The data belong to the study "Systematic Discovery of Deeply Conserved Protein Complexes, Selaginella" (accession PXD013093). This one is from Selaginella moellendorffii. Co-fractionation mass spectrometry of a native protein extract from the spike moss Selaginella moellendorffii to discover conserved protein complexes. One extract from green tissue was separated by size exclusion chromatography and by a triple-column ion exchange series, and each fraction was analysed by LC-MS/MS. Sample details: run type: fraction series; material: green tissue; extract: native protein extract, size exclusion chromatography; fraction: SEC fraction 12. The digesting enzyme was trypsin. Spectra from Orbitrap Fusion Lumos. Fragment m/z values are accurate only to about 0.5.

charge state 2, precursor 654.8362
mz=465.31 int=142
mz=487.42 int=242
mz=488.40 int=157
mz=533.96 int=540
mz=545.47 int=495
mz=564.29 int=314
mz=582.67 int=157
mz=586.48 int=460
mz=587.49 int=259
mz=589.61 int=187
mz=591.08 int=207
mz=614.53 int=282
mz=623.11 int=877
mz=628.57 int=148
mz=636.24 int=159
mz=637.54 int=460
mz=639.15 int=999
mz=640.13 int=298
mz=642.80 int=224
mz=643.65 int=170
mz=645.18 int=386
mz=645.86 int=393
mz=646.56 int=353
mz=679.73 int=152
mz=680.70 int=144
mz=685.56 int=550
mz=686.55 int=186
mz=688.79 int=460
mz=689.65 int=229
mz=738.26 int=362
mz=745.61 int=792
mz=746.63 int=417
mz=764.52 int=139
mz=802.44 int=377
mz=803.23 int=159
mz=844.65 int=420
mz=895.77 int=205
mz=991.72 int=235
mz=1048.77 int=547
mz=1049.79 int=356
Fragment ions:
b4	465.31
y9-H2O++	487.42
y4	488.40
y5	545.47
b5	564.29
p-H2O++	645.86
y7	745.61
y7 isotope	746.63
b7	764.52
y8	844.65
y9	991.72
y10	1048.77
y10 isotope	1049.79
Match: M(ox)LGM(ox)VSIGDVVR
Confidence: 0.99
Other contenders: none
PTMs: oxidation on M1 and oxidation on M4; Chemical formula: C54H97N15O18S2; Precursor error: +0.1 ppm; Matched intensity: 34%; Cleavages seen: 6 of 11; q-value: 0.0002; Neutral mass: 1307.658 Da; Residues the ladder does not order: M1-L2, S6-I7, D9-R12